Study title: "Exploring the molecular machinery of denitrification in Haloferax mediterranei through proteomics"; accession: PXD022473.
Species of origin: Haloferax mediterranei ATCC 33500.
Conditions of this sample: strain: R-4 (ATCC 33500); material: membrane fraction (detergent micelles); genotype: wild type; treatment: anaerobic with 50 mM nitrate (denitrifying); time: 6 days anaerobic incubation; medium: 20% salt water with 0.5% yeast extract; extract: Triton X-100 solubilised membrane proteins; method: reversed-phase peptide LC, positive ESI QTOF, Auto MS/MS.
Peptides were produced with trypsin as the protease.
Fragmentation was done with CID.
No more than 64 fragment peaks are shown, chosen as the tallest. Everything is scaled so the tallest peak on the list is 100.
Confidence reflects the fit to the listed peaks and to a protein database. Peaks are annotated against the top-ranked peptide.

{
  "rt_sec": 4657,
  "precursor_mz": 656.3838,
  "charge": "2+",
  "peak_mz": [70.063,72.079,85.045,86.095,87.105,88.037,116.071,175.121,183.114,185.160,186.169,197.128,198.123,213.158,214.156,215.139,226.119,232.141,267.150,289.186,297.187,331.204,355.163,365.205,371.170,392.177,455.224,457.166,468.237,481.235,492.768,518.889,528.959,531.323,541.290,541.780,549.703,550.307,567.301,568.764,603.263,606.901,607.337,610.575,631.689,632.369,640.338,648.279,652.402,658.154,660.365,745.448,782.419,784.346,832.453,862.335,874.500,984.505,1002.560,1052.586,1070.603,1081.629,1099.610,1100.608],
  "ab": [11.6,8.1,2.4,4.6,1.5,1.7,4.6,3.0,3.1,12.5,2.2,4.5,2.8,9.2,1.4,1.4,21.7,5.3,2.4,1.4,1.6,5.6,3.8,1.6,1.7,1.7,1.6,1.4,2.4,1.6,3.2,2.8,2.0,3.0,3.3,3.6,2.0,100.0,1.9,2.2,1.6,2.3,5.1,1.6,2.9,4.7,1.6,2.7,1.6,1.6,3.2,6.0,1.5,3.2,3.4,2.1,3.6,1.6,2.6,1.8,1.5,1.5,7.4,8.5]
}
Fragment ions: 70.063 is Imm-P, 72.079 is Imm-V, 86.095 is Imm-L/I, 175.121 is y1, 197.128 is int(LT-H2O), 198.123 is int(PQ-CO), 213.158 is b2, 215.139 is int(LT), 226.119 is int(PQ), 232.141 is y2, 331.204 is y3, 355.163 is int(PQE), 492.768 is y9-H2O++, 531.323 is y5, 550.307 is y10++, 632.369 is y6, 745.448 is y7, 874.500 is y8, 1002.560 is y9, 1099.610 is y10, 1100.608 is y10 iso1
Top hit: VLPQELTSLVGR
Confidence: very strong
Modifications: none
Molecular formula: C58H102N16O18
Precursor neutral mass: 1310.753 Da
Termini: one end was not made by the enzyme
Order not shown by the fragments: V1-L2, S8-L9